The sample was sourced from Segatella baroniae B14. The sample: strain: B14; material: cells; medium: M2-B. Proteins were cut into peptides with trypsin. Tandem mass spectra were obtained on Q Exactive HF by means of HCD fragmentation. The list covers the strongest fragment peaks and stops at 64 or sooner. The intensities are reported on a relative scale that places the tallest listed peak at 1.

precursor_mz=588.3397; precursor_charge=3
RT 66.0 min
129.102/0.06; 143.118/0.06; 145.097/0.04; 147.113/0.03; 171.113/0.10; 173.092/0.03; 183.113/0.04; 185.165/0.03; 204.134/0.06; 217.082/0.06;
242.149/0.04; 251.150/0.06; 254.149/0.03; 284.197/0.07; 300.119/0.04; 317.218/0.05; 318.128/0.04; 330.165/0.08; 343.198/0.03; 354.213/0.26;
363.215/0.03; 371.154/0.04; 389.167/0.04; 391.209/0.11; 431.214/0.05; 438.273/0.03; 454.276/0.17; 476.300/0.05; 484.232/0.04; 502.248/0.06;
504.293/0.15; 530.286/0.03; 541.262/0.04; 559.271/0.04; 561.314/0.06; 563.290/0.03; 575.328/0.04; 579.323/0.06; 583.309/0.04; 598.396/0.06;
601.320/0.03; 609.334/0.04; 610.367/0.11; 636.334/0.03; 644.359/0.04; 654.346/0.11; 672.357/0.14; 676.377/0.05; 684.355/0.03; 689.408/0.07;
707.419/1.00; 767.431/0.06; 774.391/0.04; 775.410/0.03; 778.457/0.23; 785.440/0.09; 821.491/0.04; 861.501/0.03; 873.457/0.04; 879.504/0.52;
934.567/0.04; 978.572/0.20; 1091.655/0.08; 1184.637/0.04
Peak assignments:
- y1 +K, 147.113
- y2 +G, 204.134
- y3 +L, 317.218
- y4 +H, 454.276
- y6 +GV, 610.367
- y7 +P, 707.419
- y7 2+, 354.213
- y8 +A, 778.457
- y9 +T, 879.504
- y10 +V, 978.572
- y11 +L, 1091.655
- b2 +LG, 171.113
- b3 +I, 284.197
- b7, 672.357
- b8 +L, 785.440
- y1-H2O, 129.102
- y9-H2O, 861.501
- b5-H2O, 438.273
- b7-H2O, 654.346
- b8-H2O, 767.431
- a2, 143.118
- a7, 644.359
- int(AT-CO), 145.097
- int(AT), 173.092
- int(SE), 217.082
- int(GIA), 242.149
- int(HL), 251.150
- int(PGV), 254.149
- int(TSE-H2O), 300.119
- int(TSE), 318.128
- int(SEL), 330.165
- int(GIAT), 343.198
- int(ATSE), 389.167
- int(PGVH), 391.209
- int(TSEL), 431.214
- int(PGVHL), 504.293
- int(PGVHLG), 561.314
Top candidate: LGIATSELVTAPGVHLGK
Match confidence: 99%
Calculated mass: 1761.9989 Da | Intensity explained: 79% | Bonds covered: 12 of 17 | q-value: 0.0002 | Protein: Uncharacterized protein (PBR_1712, D8DV96) | Neutral mass: 1761.997 Da | Order not shown by the fragments: L1-G2, A4-E7, G13-V14